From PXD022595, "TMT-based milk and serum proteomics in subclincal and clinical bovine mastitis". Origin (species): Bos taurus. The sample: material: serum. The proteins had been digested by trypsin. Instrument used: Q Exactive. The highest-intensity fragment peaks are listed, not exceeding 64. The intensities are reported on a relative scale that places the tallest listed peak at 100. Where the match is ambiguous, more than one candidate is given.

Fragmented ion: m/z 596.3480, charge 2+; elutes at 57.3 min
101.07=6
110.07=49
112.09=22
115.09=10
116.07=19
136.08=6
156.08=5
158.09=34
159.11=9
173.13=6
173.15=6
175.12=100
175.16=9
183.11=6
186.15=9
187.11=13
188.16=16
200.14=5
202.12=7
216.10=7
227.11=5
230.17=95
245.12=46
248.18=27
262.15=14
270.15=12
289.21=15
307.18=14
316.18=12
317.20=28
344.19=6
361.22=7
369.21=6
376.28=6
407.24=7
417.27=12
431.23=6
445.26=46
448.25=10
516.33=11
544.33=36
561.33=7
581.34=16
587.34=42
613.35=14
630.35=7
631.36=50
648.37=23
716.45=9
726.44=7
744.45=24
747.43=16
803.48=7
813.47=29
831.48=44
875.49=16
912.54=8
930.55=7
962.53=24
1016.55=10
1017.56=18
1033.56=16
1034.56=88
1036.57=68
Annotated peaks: {"Q immonium": 101.07, "R-NH3 immonium": 112.09, "internal VS-CO": 159.11, "internal VS": 187.11, "whole tag": 230.17, "y2-NH3": 245.12, "y2": 262.15, "a1": 289.21, "b1": 317.20, "y3-NH3": 344.19, "y3": 361.22, "a2": 417.27, "y4-NH3": 431.23, "b2": 445.26, "y4": 448.25, "a3": 516.33, "b3": 544.33, "y5": 561.33, "prec-H2O^2": 587.34, "b4-H2O": 613.35, "y6-H2O": 630.35, "b4": 631.36, "y6": 648.37, "a5": 716.45, "b5-H2O": 726.44, "b5": 744.45, "y7": 747.43, "a6": 803.48, "b6-H2O": 813.47, "b6": 831.48, "y8": 875.49, "b7-H2O": 912.54, "b7": 930.55}
Proposed peptide: (+229.16)-SQVSLSVRS
ID confidence: 0.99
Error: -0.6 ppm
Intensity explained: 53%
Bonds covered: 7 of 8
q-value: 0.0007
Source protein: Ig heavy chain variable region (A0A6B9SBI8)
Location: 76-84
Taxon: Bos taurus
Observed mass: 1190.681 Da
Termini: one end was not made by the enzyme
Order not fixed by the main ion series: R8-S9